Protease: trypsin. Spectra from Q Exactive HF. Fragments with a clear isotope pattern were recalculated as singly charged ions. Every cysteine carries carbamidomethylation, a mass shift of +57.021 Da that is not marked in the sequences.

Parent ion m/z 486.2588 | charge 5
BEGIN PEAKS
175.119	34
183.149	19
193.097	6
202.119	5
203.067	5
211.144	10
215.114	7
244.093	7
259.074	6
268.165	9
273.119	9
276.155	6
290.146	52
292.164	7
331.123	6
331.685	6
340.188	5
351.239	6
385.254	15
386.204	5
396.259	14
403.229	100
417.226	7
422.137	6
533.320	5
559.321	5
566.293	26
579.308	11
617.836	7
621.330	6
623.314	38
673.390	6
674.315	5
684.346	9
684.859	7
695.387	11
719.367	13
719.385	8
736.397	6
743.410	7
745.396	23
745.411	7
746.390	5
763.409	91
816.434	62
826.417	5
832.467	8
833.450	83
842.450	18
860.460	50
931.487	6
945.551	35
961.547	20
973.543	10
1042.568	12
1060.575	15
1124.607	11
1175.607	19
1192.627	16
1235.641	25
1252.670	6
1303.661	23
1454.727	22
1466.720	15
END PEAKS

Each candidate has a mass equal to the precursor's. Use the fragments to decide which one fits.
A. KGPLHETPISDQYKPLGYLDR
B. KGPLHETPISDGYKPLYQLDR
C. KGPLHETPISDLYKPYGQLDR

Answer A: KGPLHETPISDQYKPLGYLDR.

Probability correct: 99%
Peaks accounted for: 175.119 (y1), 183.149 (int. PL-CO), 202.119 (y3^2), 203.067 (int. SD), 211.144 (int. PL), 244.093 (int. DQ), 268.165 (int. GPL), 273.119 (y2-NH3), 290.146 (y2), 292.164 (int. YK), 331.123 (int. SDQ), 331.685 (b6^2), 386.204 (y3-NH3), 396.259 (b4), 403.229 (y3), 417.226 (y7^2), 533.320 (b5), 566.293 (y4), 617.836 (y10-H2O^2), 621.330 (b17^3), 623.314 (y5), 684.346 (y11^2), 719.367 (y6-NH3), 736.397 (y6), 745.396 (b7-H2O), 763.409 (b7), 832.467 (a8), 833.450 (y7), 842.450 (b8-H2O), 860.460 (b8), 931.487 (b17^2), 945.551 (a9), 961.547 (y8), 973.543 (b9), 1042.568 (b10-H2O), 1060.575 (b10), 1124.607 (y9), 1175.607 (b11), 1235.641 (y10-NH3), 1252.670 (y10), 1303.661 (b12), 1454.727 (y12), 1466.720 (b13)